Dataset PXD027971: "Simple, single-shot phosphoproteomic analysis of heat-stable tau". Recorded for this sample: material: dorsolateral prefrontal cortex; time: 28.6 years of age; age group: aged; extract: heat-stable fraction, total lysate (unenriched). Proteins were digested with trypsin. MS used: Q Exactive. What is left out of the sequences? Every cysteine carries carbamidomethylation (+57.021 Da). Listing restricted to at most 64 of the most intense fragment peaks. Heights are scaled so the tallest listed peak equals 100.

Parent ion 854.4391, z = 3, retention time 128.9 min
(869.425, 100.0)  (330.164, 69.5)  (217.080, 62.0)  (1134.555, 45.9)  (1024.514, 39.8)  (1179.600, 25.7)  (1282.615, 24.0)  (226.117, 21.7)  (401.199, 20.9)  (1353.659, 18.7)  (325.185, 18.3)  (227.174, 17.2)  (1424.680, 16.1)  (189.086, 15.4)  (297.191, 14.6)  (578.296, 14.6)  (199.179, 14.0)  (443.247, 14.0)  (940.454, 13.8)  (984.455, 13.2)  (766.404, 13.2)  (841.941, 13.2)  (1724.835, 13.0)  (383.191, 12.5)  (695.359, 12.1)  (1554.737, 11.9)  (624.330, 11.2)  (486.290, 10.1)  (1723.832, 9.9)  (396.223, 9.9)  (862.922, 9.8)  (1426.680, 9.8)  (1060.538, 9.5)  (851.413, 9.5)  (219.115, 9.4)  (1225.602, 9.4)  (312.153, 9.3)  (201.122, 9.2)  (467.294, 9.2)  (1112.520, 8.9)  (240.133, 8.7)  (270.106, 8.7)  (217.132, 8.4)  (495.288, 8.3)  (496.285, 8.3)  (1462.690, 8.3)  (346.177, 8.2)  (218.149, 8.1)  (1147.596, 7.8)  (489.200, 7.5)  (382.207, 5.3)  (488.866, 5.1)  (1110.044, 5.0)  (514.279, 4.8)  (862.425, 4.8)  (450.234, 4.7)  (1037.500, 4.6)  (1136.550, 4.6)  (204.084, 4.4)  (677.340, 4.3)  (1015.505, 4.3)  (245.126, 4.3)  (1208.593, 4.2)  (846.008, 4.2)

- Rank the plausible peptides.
  1. SEILAPAGVGLEAAGLQDPGHGAMTAK (confidence 99%)

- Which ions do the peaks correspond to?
  218.149 is y2 | 450.234 is y4 | 578.296 is y6 | 869.425 is y9 | 984.455 is y10 | 1112.520 is y11 | 1225.602 is y12 | 1282.615 is y13 | 1353.659 is y14 | 677.340 is y14^2+ | 1424.680 is y15 | 1723.832 is y18 | 862.425 is y18^2+ | 940.454 is y20^2+ | 1024.514 is y22^2+ | 217.080 is b2 | 330.164 is b3 | 443.247 is b4 | 514.279 is b5 | 201.122 is y2-NH3 | 851.413 is y9-H2O | 1208.593 is y12-NH3 | 1015.505 is y22-H2O^2+ | 312.153 is b3-H2O | 496.285 is b5-H2O | 189.086 is a2 | 486.290 is a5 | 199.179 is IL-CO internal | 226.117 is PAG internal | 227.174 is IL internal | 240.133 is APA internal | 270.106 is DPG internal | 325.185 is PAGV internal | 382.207 is PAGVG internal | 495.288 is PAGVGL internal | 862.922 is y18^2+ iso1 | 1724.835 is y18 iso1

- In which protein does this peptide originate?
  Rab11 family-interacting protein 5 (RAB11FIP5, F7AFF0, Macaca mulatta), residues 560 to 586.

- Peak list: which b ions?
  b2, b3, b4 and b5.

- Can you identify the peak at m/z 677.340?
  m/z 677.340 = y14^2+; the last 14 residues (AGLQDPGHGAMTAK), charge 2+.

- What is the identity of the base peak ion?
  m/z 869.425 is identified as y9, representing the last 9 residues (PGHGAMTAK), charge 1+.